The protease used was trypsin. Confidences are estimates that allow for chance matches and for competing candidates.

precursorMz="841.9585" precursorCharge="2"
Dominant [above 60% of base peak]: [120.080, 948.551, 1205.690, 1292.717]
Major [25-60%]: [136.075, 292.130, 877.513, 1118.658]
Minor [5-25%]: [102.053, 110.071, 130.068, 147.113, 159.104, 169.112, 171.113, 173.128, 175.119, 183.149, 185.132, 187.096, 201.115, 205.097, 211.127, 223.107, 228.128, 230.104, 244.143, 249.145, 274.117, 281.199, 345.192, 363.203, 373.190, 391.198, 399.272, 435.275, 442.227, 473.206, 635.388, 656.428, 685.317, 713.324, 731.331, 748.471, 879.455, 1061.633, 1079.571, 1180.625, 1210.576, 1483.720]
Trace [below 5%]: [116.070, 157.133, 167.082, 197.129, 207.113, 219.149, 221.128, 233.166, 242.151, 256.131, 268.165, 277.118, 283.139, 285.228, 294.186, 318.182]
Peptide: FGSVSSGLAELSLFLR
Conf.: confident, 99%
Alternative assignments: n/a
Modified residues: none
Elemental formula: C77H123N19O23
Theoretical neutral mass: 1681.9039 Da
Error: -0.9 ppm
Bonds covered: 12 of 15
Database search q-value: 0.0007
Observed mass: 1681.902 Da
Order taken from the database: F1-G2, S12-L13, F14-L15
Marked peaks:
1292.717 → y12+
948.551 → y8+
1205.690 → y11+
120.080 → imm(F)
1118.658 → y10+
877.513 → y7+
292.130 → b3+
274.117 → b3-H2O+
175.119 → y1+
748.471 → y6+
1061.633 → y9+
205.097 → b2+
635.388 → y5+
391.198 → b4+
363.203 → a4+
171.113 → int(GL)
373.190 → b4-H2O+
435.275 → y3+
242.151 → int(GLA)